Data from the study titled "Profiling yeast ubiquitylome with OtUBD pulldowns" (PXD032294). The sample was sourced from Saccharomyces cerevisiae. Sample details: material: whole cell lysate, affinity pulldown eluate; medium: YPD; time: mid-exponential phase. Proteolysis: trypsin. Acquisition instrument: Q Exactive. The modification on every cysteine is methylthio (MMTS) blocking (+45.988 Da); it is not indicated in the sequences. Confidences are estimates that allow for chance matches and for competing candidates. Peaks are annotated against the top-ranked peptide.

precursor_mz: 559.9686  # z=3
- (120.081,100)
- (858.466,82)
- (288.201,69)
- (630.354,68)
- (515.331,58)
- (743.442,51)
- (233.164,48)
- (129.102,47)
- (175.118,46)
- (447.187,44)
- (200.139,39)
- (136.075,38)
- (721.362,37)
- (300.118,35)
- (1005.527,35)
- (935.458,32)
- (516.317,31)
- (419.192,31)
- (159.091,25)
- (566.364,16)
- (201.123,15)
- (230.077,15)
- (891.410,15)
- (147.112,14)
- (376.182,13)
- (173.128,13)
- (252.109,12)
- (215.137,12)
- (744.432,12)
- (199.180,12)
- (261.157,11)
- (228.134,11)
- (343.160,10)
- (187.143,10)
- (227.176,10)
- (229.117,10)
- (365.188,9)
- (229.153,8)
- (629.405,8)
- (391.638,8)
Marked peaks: y1 = 175.12; y2 = 288.20; y4 = 515.33; y5 = 630.35; y6 = 743.44; y7 = 858.47; b2 = 228.13; b6 = 721.36; b8 = 935.46; a2 = 200.14; IL-CO internal = 199.18; EV-CO internal = 201.12; IL internal = 227.18; EV internal = 229.12; DN internal = 230.08; NH internal = 252.11; IDN internal = 343.16
Peptide: NINHLEVDIDNILR
Assignment confidence: almost certain
Calculated mass: 1676.8846 Da
Explained intensity: 50%
Protein match: Serine/threonine-protein kinase GIN4 (GIN4, Q12263)
Protein's organism: Saccharomyces cerevisiae
Neutral mass: 1676.884 Da
Order taken from the database: N1-I2, N3-E6, N11-I12